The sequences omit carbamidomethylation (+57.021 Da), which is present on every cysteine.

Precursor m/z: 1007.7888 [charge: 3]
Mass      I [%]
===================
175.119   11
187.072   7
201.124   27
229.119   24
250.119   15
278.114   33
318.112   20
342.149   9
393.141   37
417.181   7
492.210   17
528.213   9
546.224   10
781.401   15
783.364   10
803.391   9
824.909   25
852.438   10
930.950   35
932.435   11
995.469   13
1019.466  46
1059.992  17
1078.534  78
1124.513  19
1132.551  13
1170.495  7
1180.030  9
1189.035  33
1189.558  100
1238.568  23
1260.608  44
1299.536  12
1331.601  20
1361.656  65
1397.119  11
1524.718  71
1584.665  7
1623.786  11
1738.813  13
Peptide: EVMGEVEEEEPDGRLEDPEAPAFYGAR
Probability correct: 0.99
Other possibilities: nothing close
Modified residues: none | Molecular formula: C129H193N33O49S | Bond coverage: 14 of 26 | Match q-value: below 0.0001 | From protein: Protein CCSMST1 (C7H16orf91, A0A8C2LTM9) | Residues: 110-136 | Observed mass: 3020.345 Da | Order not fixed by the main ion series: E1-V2, P11-D12, G13-D17, P18-E19, P21-A26
Ions assigned: 175.119 -> y1; 187.072 -> internal GE; 201.124 -> a2; 229.119 -> b2; 318.112 -> internal MGE; 342.149 -> b3-H2O; 417.181 -> b4; 528.213 -> b5-H2O; 546.224 -> b5; 781.401 -> y7; 824.909 -> y15++; 852.438 -> y8; 930.950 -> y17++; 995.469 -> y18++; 1059.992 -> y19++; 1078.534 -> y10; 1124.513 -> y20++; 1180.030 -> y21-H2O++; 1189.035 -> y21++; 1238.568 -> y22++; 1331.601 -> y24++; 1397.119 -> y25++
Probably co-isolated: NYDVYTAGLSEEEQLER, charge 2, m/z 1008.46; its peaks: 278.114 -> b2; 393.141 -> b3; 492.210 -> b4; 803.391 -> y6; 932.435 -> y7; 1019.466 -> y8; 1132.551 -> y9; 1260.608 -> y11; 1361.656 -> y12; 1524.718 -> y13; 1623.786 -> y14; 1738.813 -> y15

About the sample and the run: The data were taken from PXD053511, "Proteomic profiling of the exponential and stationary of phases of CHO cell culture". The sample comes from Cricetulus griseus. Conditions of this sample: strain: CHO-K1GS (non-antibody producing); material: cell pellet; medium: CD FortiCHO with 4 mM L-glutamine; treatment: cycloheximide before harvest; dose: 100 µg/ml for 5 min; time: 96 h (exponential phase). The digestion used trypsin. How were the spectra acquired? On Orbitrap Eclipse, using HCD.